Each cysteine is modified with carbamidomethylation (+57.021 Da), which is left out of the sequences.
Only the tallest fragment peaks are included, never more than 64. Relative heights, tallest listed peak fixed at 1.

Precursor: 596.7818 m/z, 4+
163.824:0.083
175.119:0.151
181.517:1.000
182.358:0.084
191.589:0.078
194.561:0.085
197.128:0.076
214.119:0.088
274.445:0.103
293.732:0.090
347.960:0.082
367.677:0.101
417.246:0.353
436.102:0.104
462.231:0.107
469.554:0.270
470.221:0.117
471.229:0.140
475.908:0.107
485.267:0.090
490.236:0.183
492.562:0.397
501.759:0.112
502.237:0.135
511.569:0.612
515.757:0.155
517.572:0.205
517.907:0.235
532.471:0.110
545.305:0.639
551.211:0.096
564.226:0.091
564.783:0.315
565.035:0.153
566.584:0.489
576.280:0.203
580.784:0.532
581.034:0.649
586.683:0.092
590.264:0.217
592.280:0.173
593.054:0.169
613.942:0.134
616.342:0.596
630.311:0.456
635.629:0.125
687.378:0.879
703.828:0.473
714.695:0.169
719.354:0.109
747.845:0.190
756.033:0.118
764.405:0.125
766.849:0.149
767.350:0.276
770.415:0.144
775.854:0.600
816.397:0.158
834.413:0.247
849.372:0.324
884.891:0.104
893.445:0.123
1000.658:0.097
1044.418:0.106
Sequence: LREVEHEHSAAM[Oxidation]SGM[Oxidation]AAQLER
Match probability: 0.99
Modifications: oxidation on M12 and oxidation on M15
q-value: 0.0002
Protein: Uncharacterized protein (CHLRE_09g387912v5, A0A2K3DDV8)
Taxon: Chlamydomonas reinhardtii
Fragment annotation: 175.119 y1 | 417.246 y3 | 545.305 y4 | 616.342 y5 | 687.378 y6 | 834.413 y7 | 764.405 b6 | 893.445 b7 | 515.757 b8++ | 630.311 b11++ | 703.828 b12++ | 469.554 b12+++ | 775.854 b14++ | 517.572 b14+++ | 849.372 b15++ | 566.584 b15+++ | 884.891 b16++ | 590.264 b16+++ | 613.942 b17+++ | 770.415 y7-CH4SO | 816.397 y7-H2O | 766.849 b14-H2O++ | 580.784 precursor-CH4SO++++ | 592.280 precursor-H2O++++ | 517.907 b14+++ isotope | 581.034 precursor-CH4SO++++ isotope | 767.350 b14-H2O++ isotope

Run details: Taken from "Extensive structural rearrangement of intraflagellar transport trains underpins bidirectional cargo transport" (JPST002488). Biological source: Chlamydomonas reinhardtii. Conditions of this sample: strain: CC-4422 (dhc1b-3, mt+); genotype: dhc1b-3 temperature-sensitive dynein-2 heavy chain mutant; material: cilia; treatment: 34 °C for 10 hours, in situ DSSO cross-linking; medium: Tris-acetate-phosphate (TAP); extract: DSSO cross-linked peptides, size exclusion chromatography fraction; fraction: SEC C4. The peptides come from proteins digested with trypsin. Data were collected on Orbitrap Eclipse.